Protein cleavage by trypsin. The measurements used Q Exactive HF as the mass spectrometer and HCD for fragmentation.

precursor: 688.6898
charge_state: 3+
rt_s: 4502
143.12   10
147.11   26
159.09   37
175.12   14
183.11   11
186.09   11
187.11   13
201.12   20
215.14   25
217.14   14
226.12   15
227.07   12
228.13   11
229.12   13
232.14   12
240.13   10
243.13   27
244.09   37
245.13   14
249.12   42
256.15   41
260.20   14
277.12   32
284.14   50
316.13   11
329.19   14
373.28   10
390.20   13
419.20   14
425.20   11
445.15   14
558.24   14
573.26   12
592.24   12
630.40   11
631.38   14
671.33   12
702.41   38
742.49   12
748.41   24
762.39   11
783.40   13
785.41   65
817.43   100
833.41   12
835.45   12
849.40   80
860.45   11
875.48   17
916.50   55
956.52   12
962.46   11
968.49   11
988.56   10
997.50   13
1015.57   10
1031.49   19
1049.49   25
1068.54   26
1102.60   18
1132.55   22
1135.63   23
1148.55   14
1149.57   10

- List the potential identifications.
  FEWEKEISVVDAEELLK
Match probability: 0.99

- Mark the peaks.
  147.11 y1 +K; 260.20 y2 +L; 373.28 y3 +L; 631.38 y5 +EE; 702.41 y6 +A; 817.43 y7 +D; 916.50 y8 +V; 1015.57 y9 +V; 1102.60 y10 +S; 277.12 b2 +FE; 592.24 b4 +WE; 962.46 b7 +KEI; 1049.49 b8 +S; 1148.55 b9 +V; 1031.49 b8-H2O; 249.12 a2; 445.15 internal-DAEE; 573.26 internal-EWEK; 159.09 immonium W